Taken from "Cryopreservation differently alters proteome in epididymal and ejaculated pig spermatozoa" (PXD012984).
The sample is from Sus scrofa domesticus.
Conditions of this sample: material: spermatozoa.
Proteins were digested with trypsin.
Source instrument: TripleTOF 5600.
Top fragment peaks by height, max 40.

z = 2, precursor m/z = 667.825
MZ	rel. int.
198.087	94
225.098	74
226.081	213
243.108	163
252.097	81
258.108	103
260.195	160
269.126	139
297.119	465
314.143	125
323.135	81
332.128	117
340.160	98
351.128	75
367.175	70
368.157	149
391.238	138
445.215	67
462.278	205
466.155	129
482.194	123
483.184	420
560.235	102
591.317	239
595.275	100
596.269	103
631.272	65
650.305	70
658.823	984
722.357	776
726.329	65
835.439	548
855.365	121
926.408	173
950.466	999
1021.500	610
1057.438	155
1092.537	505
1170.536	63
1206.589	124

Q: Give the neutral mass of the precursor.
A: The neutral mass is 1333.635 Da, from (m/z − 1.00728) × 2.

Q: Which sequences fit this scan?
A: QNAADIMEAMLK (secure)

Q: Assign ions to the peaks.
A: 225.098 is b2-H2O; 226.081 is b2-NH3; 243.108 is b2; 258.108 is int(AAD); 260.195 is y2; 297.119 is b3-NH3; 314.143 is b3; 332.128 is int(MEA); 367.175 is b4-H2O; 368.157 is b4-NH3; 391.238 is y3; 462.278 is y4; 482.194 is b5-H2O; 483.184 is b5-NH3; 591.317 is y5; 595.275 is b6-H2O; 596.269 is b6-NH3; 658.823 is precursor-H2O++; 722.357 is y6; 726.329 is b7-H2O; 835.439 is y7; 855.365 is b8-H2O; 926.408 is b9-H2O; 950.466 is y8; 1021.500 is y9; 1057.438 is b10-H2O; 1092.537 is y10; 1170.536 is b11-H2O; 1206.589 is y11

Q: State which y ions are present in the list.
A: y2, y3, y4, y5, y6, y7, y8, y9, y10 and y11.